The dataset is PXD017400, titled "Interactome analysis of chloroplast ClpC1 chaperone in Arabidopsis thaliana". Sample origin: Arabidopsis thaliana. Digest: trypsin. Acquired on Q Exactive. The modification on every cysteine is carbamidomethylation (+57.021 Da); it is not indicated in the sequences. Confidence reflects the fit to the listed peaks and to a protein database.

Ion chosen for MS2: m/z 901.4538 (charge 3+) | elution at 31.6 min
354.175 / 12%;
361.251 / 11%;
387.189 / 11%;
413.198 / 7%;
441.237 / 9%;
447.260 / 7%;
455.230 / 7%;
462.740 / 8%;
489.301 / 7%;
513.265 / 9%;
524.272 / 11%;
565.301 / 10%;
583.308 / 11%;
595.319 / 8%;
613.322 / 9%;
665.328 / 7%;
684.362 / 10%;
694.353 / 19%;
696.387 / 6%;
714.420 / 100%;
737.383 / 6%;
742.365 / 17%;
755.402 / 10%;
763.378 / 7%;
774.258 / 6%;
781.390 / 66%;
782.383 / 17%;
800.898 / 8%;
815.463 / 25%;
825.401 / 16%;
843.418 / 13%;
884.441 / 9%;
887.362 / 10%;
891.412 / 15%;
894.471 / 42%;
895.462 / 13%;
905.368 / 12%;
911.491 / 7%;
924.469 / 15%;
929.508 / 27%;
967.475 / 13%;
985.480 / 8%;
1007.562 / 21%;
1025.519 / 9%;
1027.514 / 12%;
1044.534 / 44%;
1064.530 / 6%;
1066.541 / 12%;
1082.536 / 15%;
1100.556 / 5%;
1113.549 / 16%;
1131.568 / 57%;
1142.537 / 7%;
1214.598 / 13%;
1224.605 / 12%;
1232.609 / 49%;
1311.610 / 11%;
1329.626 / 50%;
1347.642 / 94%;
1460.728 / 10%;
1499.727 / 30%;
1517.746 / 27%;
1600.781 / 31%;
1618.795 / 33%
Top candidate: AAPETLTAETVTGIDTSDNTPQQTIK (firm)
Elemental formula: C113H188N30O46; Theoretical neutral mass: 2701.3294 Da; Precursor error: +3.8 ppm; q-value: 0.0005; Observed mass: 2701.340 Da
Ion assignments:
354.175 / 12% "internal-PQQ";
361.251 / 11% "y3";
387.189 / 11% "internal-TGID";
413.198 / 7% "unassigned";
441.237 / 9% "internal-PETL";
447.260 / 7% "unassigned";
455.230 / 7% "unassigned";
462.740 / 8% "unassigned";
489.301 / 7% "y4";
513.265 / 9% "unassigned";
524.272 / 11% "unassigned";
565.301 / 10% "b6-18";
583.308 / 11% "b6";
595.319 / 8% "unassigned";
613.322 / 9% "internal-PETLTA";
665.328 / 7% "y12-18^2";
684.362 / 10% "b7";
694.353 / 19% "unassigned";
696.387 / 6% "unassigned";
714.420 / 100% "y6";
737.383 / 6% "b8-18";
742.365 / 17% "unassigned";
755.402 / 10% "b8";
763.378 / 7% "unassigned";
774.258 / 6% "unassigned";
781.390 / 66% "unassigned";
782.383 / 17% "unassigned";
800.898 / 8% "y15-18^2";
815.463 / 25% "y7";
825.401 / 16% "unassigned";
843.418 / 13% "unassigned";
884.441 / 9% "b9";
887.362 / 10% "unassigned";
891.412 / 15% "unassigned";
894.471 / 42% "unassigned";
895.462 / 13% "parent-18^3";
905.368 / 12% "unassigned";
911.491 / 7% "y8-18";
924.469 / 15% "unassigned";
929.508 / 27% "y8";
967.475 / 13% "b10-18";
985.480 / 8% "b10";
1007.562 / 21% "unassigned";
1025.519 / 9% "unassigned";
1027.514 / 12% "y9-17";
1044.534 / 44% "y9";
1064.530 / 6% "unassigned";
1066.541 / 12% "b11-18";
1082.536 / 15% "unassigned";
1100.556 / 5% "unassigned";
1113.549 / 16% "y10-18";
1131.568 / 57% "y10";
1142.537 / 7% "unassigned";
1214.598 / 13% "y11-18";
1224.605 / 12% "b13-18";
1232.609 / 49% "y11";
1311.610 / 11% "unassigned";
1329.626 / 50% "y12-18";
1347.642 / 94% "y12";
1460.728 / 10% "y13";
1499.727 / 30% "y14-18";
1517.746 / 27% "y14";
1600.781 / 31% "y15-18";
1618.795 / 33% "y15"